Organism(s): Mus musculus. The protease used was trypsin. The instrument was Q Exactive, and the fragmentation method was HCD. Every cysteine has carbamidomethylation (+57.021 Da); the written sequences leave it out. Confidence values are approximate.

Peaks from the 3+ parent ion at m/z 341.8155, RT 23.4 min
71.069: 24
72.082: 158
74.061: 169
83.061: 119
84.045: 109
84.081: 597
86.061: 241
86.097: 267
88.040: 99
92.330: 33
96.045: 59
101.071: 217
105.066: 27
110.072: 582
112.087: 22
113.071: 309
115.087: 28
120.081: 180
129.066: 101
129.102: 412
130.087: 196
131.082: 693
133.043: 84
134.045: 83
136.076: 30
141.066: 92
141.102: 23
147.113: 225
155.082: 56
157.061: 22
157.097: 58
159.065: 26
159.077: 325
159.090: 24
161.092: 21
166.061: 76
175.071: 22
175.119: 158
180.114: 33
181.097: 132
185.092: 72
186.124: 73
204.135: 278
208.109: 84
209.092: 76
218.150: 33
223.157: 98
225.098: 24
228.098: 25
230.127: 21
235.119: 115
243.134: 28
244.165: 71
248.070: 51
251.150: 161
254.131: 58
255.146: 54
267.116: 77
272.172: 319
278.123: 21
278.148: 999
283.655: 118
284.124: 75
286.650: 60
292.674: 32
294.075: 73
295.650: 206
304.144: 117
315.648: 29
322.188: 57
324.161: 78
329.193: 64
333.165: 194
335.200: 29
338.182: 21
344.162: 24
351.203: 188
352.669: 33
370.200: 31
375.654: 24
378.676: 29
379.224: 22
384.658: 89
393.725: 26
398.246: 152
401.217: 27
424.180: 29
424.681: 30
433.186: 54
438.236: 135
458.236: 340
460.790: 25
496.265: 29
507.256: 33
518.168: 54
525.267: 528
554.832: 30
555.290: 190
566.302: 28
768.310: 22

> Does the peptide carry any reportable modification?
None.

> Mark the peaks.
86.097 imm. L/I, 88.040 imm. D, 110.072 imm. H, 131.082 a2, 133.043 imm. C(cam), 134.045 y1, 141.066 b2-H2O, 159.077 b2, 294.075 y2, 375.654 y6-H2O 2+, 384.658 y6 2+, 424.180 y7-H2O 2+, 424.681 y7-H2O 2+ M+1, 433.186 y7 2+, 518.168 y4, 768.310 y6

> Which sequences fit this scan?
ASPHLHSCD (prob. 95%)